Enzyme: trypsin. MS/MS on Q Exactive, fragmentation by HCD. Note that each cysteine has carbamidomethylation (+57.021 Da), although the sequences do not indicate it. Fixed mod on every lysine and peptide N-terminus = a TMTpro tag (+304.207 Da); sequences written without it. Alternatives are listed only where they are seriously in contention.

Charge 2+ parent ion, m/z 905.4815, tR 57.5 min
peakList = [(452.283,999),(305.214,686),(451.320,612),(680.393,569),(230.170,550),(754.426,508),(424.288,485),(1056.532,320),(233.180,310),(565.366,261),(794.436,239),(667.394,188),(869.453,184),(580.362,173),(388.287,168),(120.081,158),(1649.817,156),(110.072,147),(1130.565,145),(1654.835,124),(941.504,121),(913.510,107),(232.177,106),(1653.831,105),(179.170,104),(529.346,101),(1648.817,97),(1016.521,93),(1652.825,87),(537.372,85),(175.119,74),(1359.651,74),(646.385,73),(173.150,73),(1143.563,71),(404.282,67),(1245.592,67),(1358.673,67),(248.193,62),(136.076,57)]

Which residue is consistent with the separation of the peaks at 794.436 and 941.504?
The gap comes to 147.068. The residue that fits is phenylalanine (F), residue mass 147.068.

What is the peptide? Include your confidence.
- FLDNFDSSEK, 0.99

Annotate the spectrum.
m/z 120.08: immonium F
m/z 305.21: intact tag
m/z 424.29: a1
m/z 451.32: y1
m/z 452.28: b1
m/z 537.37: a2
m/z 565.37: b2
m/z 580.36: y2
m/z 667.39: y3
m/z 680.39: b3
m/z 754.43: y4
m/z 794.44: b4
m/z 869.45: y5
m/z 913.51: a5
m/z 941.50: b5
m/z 1016.52: y6
m/z 1056.53: b6
m/z 1130.57: y7
m/z 1143.56: b7
m/z 1245.59: y8
m/z 1358.67: y9

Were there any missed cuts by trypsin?
There are none.

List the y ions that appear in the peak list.
y1, y2, y3, y4, y5, y6, y7, y8 and y9.